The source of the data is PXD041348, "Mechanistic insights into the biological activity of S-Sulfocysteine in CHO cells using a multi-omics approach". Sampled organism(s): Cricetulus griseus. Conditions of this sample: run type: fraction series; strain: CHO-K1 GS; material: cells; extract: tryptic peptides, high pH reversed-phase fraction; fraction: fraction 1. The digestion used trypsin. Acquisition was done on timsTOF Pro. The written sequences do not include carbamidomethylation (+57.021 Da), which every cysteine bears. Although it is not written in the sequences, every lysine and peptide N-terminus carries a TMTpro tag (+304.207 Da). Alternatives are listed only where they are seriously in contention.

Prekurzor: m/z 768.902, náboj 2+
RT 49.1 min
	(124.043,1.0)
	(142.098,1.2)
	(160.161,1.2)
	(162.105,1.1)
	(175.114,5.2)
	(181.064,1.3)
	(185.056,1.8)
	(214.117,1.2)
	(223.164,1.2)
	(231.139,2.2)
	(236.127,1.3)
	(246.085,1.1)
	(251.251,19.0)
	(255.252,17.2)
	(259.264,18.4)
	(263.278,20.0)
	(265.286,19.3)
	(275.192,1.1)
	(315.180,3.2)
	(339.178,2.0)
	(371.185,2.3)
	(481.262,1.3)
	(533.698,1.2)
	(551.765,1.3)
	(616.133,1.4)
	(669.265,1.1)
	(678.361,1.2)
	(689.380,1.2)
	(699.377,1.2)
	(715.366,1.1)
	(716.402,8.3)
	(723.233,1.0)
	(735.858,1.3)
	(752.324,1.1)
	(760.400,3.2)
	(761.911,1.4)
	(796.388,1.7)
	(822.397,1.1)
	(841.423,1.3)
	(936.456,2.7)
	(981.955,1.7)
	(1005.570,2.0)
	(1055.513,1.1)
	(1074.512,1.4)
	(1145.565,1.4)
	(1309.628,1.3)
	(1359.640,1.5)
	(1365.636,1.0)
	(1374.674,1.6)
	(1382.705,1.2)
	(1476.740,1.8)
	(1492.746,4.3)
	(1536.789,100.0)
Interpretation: SANEDNVTQVR - 65%; alternatively none of these - 35%
What each peak is:
	(124.043,1.0) "unknown"
	(142.098,1.2) "unknown"
	(160.161,1.2) "unknown"
	(162.105,1.1) "unknown"
	(175.114,5.2) "unknown"
	(181.064,1.3) "unknown"
	(185.056,1.8) "unknown"
	(214.117,1.2) "unknown"
	(223.164,1.2) "unknown"
	(231.139,2.2) "unknown"
	(236.127,1.3) "unknown"
	(246.085,1.1) "unknown"
	(251.251,19.0) "unknown"
	(255.252,17.2) "unknown"
	(259.264,18.4) "unknown"
	(263.278,20.0) "unknown"
	(265.286,19.3) "unknown"
	(275.192,1.1) "unknown"
	(315.180,3.2) "unknown"
	(339.178,2.0) "unknown"
	(371.185,2.3) "unknown"
	(481.262,1.3) "unknown"
	(533.698,1.2) "unknown"
	(551.765,1.3) "unknown"
	(616.133,1.4) "unknown"
	(669.265,1.1) "unknown"
	(678.361,1.2) "unknown"
	(689.380,1.2) "unknown"
	(699.377,1.2) "y6-NH3"
	(715.366,1.1) "unknown"
	(716.402,8.3) "y6"
	(723.233,1.0) "unknown"
	(735.858,1.3) "unknown"
	(752.324,1.1) "unknown"
	(760.400,3.2) "precursor-NH3++"
	(761.911,1.4) "unknown"
	(796.388,1.7) "unknown"
	(822.397,1.1) "unknown"
	(841.423,1.3) "unknown"
	(936.456,2.7) "unknown"
	(981.955,1.7) "unknown"
	(1005.570,2.0) "unknown"
	(1055.513,1.1) "unknown"
	(1074.512,1.4) "y9"
	(1145.565,1.4) "y10"
	(1309.628,1.3) "unknown"
	(1359.640,1.5) "unknown"
	(1365.636,1.0) "unknown"
	(1374.674,1.6) "unknown"
	(1382.705,1.2) "unknown"
	(1476.740,1.8) "unknown"
	(1492.746,4.3) "unknown"
	(1536.789,100.0) "precursor"